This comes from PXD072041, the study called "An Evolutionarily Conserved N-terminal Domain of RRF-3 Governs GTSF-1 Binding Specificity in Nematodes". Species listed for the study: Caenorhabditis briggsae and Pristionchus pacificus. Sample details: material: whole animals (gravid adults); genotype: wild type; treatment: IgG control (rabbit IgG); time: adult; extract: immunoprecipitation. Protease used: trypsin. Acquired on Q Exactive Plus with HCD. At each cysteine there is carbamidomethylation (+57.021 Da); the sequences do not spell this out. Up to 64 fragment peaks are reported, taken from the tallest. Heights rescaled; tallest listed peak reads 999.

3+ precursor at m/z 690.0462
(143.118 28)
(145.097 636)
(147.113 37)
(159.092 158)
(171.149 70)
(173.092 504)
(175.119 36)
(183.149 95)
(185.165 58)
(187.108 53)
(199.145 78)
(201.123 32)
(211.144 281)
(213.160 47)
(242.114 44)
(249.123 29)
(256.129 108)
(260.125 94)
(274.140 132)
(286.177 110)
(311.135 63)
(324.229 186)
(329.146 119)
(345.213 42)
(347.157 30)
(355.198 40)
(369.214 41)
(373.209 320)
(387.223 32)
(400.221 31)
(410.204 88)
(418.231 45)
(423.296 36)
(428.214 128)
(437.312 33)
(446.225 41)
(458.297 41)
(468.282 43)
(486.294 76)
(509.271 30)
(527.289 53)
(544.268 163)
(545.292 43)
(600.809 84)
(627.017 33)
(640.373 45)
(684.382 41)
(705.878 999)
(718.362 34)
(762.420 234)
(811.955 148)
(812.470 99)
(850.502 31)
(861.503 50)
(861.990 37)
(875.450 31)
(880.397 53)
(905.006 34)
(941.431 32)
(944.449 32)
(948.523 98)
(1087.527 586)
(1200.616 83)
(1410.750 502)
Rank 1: TASSVVIPIIPDNKEEVEK (near certain)
Elemental formula: C91H154N22O32
Calculated mass: 2067.1100 Da
Mass error: +3.3 ppm
Bond coverage: 10 of 18
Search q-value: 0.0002
Taxon: Pristionchus pacificus
Order not shown by the fragments: T1-A2, P8-I9, P11-D12, N13-E18
Fragment ions: 145.10 = a2, 147.11 = y1, 171.15 = int. VV-CO, 173.09 = b2, 183.15 = int. IP-CO, 185.17 = int. VI-CO, 187.11 = int. SV, 199.15 = int. VV, 211.14 = int. IP, 213.16 = int. VI, 242.11 = b3-H2O, 256.13 = int. SSV-H2O, 260.13 = b3, 274.14 = int. SSV, 286.18 = int. SVV, 324.23 = int. IPI, 329.15 = b4-H2O, 347.16 = b4, 373.21 = int. SSVV, 418.23 = a5, 423.30 = int. VIPI, 428.21 = b5-H2O, 437.31 = int. IPII, 446.23 = b5, 527.29 = b6-H2O, 544.27 = y9^2+, 545.29 = b6, 600.81 = y10^2+, 640.37 = b7-H2O, 705.88 = y12^2+, 762.42 = y13^2+, 811.96 = y14^2+, 850.50 = b9-H2O, 875.45 = y7, 905.01 = y16^2+, 948.52 = y17^2+, 1087.53 = y9, 1200.62 = y10, 1410.75 = y12